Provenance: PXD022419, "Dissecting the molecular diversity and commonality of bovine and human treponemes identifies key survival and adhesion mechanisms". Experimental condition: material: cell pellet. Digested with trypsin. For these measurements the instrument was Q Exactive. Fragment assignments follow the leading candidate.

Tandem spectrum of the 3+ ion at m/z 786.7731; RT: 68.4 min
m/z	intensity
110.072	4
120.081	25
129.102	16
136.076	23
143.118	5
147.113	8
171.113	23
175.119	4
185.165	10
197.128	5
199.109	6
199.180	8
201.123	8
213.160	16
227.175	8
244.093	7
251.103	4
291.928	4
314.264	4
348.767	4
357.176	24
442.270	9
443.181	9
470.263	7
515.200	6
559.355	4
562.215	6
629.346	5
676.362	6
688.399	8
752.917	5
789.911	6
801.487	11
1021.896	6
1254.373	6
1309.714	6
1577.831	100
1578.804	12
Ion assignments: y1 = 175.119, y5 = 559.355, y6 = 688.399, y7 = 801.487, y12 2+ = 676.362, y14 = 1577.831, b2 = 171.113, b4 = 357.176, b5 = 470.263, a2 = 143.118, a5 = 442.270, internal IV-CO = 185.165, internal VP = 197.128, internal II-CO = 199.180, internal IV = 213.160, internal II = 227.175, internal GAD = 244.093, internal PEGYD = 562.215, Y immonium = 136.076
Suggested sequence: LGADIIVVPEGYDSKIESALLR
Estimated probability: 0.90
Chemical formula: C106H176N26O34 | Monoisotopic mass: 2357.2842 Da | Error: +5.6 ppm | Share of listed intensity explained: 66% | Cleavages seen: 9 of 21 | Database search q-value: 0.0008 | Source protein: ABC transporter permease (FUT82_07590, A0A0B7H0Z1) | Protein positions: 63-84 | Neutral mass: 2357.297 Da | Stretches of unproven order: L1-G2, A3-D4, I6-V8, P9-E10, G11-K15, S18-L21